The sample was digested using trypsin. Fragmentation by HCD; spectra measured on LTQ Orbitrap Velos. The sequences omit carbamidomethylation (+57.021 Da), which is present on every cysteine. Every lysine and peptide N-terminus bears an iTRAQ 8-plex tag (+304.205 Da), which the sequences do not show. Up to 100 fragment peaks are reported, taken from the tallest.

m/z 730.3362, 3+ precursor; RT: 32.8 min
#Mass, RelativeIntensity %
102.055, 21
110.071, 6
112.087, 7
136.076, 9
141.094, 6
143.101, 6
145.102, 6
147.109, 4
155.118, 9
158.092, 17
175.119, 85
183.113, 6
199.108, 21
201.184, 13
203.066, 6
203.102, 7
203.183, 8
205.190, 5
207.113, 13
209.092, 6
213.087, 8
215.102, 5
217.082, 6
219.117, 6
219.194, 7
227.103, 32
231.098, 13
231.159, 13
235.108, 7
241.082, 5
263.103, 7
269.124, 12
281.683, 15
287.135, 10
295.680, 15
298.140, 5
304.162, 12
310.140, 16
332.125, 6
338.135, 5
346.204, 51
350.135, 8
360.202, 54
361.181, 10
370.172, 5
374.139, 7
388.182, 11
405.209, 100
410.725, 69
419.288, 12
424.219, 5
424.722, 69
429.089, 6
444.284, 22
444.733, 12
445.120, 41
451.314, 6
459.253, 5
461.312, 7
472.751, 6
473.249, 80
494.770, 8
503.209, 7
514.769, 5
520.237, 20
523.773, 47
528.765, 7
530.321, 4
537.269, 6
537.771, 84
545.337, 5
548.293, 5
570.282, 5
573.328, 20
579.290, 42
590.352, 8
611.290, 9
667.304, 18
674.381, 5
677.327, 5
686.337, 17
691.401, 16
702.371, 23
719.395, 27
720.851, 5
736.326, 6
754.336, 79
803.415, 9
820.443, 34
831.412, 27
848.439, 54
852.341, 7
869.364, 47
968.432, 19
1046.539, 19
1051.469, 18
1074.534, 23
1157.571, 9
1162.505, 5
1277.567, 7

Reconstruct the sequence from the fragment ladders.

Neutral mass 2187.987 Da (precursor m/z 730.3362, 3+).

y-ion series, C-terminus onward, starting at 19.018 (water plus a proton):
y1 175.119: +156.101 = R
y2 304.162: +129.043 = E
y3 405.209: +101.047 = T
y4 520.237: +115.028 = D
y5 667.304: +147.067 = F
y6 754.336: +87.032 = S
y7 869.364: +115.028 = D
y8 968.432: +99.068 = V
MH+ - last y ion: 1220.56 = a gap of unknown composition

b ions: N-terminus first, starting mass one proton (1.007):
b1 461.312: +460.305 = R with the terminal +304.21
b2 590.352: +129.040 = E
b3 719.395: +129.043 = E
b4 848.439: +129.044 = E
b6 1074.534: +226.095 = possibly E + P (order not shown)

From b 1074.534, y 968.432 and the neutral mass: 147.04 = M(+15.99)

Combined: REEE[gap 226.095]M[+15.9949]VDSFDTER. These steps give only the mass of each gap.

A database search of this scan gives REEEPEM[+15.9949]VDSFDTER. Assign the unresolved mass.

The gap of 226.095 is PE, calculated 226.095.
Calculated mass 2187.990 Da; observed 2187.987 Da.

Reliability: 0.99
Annotated peaks:
- imm. E, 102.06
- imm. R-NH3, 112.09
- y1-NH3, 158.09
- y1, 175.12
- int EP-CO, 199.11
- int DS, 203.07
- int TE-CO, 203.10
- int SF-CO, 207.11
- int EP-H2O, 209.09
- int TE-H2O, 213.09
- int VD, 215.10
- int DT, 217.08
- int EP, 227.10
- int TE, 231.10
- b1++, 231.16
- int SF, 235.11
- int FD, 263.10
- y2-NH3, 287.14
- b2++, 295.68
- y2, 304.16
- int DSF-H2O, 332.13
- int DSF, 350.14
- b3++, 360.20
- int PEM[+15.9949], 374.14
- y3-NH3, 388.18
- y3, 405.21
- b4++, 424.72
- b1, 461.31
- b5++, 473.25
- y4-NH3, 503.21
- y4, 520.24
- b6-H2O++, 528.77
- b6++, 537.77
- b2-NH3, 573.33
- b2, 590.35
- b7++, 611.29
- y5, 667.30
- a3, 691.40
- b3-NH3, 702.37
- b3, 719.40
- y6-H2O, 736.33
- y6, 754.34
- a4, 820.44
- b4-NH3, 831.41
- b4, 848.44
- y7-NH3, 852.34
- y7, 869.36
- y8, 968.43
- a6, 1046.54
- y9-CH4SO, 1051.47
- b6, 1074.53
- b7-CH4SO, 1157.57
- y11-CH4SO, 1277.57